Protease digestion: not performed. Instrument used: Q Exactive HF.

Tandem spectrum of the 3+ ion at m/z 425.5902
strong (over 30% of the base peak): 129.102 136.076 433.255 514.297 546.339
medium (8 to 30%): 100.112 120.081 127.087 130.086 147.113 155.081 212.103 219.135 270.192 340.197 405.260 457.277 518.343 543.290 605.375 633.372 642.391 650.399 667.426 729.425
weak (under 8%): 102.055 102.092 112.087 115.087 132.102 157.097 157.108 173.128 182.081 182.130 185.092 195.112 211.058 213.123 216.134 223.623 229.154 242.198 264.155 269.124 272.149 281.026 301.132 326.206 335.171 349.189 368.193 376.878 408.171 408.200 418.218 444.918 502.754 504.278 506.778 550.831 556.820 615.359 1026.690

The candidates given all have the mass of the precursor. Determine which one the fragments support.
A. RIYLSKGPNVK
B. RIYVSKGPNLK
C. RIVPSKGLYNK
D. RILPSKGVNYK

Answer: A
Compare the matched b and y ions: 9 for A, 3 for B, 2 for C and 2 for D.

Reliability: 0.99
Interpreted peaks:
112.09 immonium R-NH3
127.09 b2-NH3 2+
129.10 y1-H2O
130.09 y1-NH3
136.08 immonium Y
147.11 y1
155.08 GP internal
212.10 PN internal
216.13 SK internal
229.15 y2-NH3
242.20 a2
269.12 GPN internal
270.19 b2
368.19 GPNV internal
405.26 a3
433.26 b3
457.28 y4
506.78 b9-NH3 2+
514.30 y5
518.34 a4
546.34 b4
550.83 y10-H2O 2+
605.38 a5
615.36 b5-H2O
633.37 b5
642.39 y6
729.43 y7